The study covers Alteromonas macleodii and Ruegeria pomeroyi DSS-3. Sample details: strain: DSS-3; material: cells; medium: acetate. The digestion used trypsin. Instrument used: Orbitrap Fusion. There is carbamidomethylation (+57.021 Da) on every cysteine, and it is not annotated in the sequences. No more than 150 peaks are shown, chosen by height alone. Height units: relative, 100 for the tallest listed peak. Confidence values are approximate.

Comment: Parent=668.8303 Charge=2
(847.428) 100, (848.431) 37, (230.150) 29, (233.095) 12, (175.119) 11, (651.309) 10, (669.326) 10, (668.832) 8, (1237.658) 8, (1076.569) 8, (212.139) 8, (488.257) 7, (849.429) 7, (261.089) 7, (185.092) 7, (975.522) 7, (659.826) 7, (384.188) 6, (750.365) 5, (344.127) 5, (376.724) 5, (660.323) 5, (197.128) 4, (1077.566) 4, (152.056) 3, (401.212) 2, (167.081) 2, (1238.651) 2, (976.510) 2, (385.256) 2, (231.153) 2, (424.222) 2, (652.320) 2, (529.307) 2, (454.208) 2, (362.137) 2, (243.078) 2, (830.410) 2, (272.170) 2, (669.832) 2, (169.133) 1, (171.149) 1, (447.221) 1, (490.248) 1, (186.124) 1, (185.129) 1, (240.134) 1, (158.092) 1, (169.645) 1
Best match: EMTKPVYSPER, 99%
Modified residues: none; Calculated mass: 1335.6493 Da; Mass error: -2.4 ppm; Explained intensity: 85%; Cleavages seen: 7 of 10; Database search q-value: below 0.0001; Taxon: Ruegeria pomeroyi; Neutral mass: 1335.646 Da
Peak identities: {"175.119": "y1", "401.212": "y3", "651.309": "y5", "750.365": "y6", "847.428": "y7", "424.222": "y7^2", "975.522": "y8", "1076.569": "y9", "261.089": "b2", "362.137": "b3", "158.092": "y1-17", "384.188": "y3-17", "830.410": "y7-17", "243.078": "b2-18", "344.127": "b3-18", "233.095": "a2", "659.826": "parent-18^2", "668.832": "parent^2", "167.081": "int SP-18", "169.133": "int PV-28", "185.092": "int SP", "197.128": "int PV", "212.139": "int TK-18", "230.150": "int TK", "447.221": "int PVYS", "231.153": "int TK M+1", "660.323": "parent-18^2 M+1", "848.431": "y7 M+1", "849.429": "y7 M+2", "1077.566": "y9 M+1"}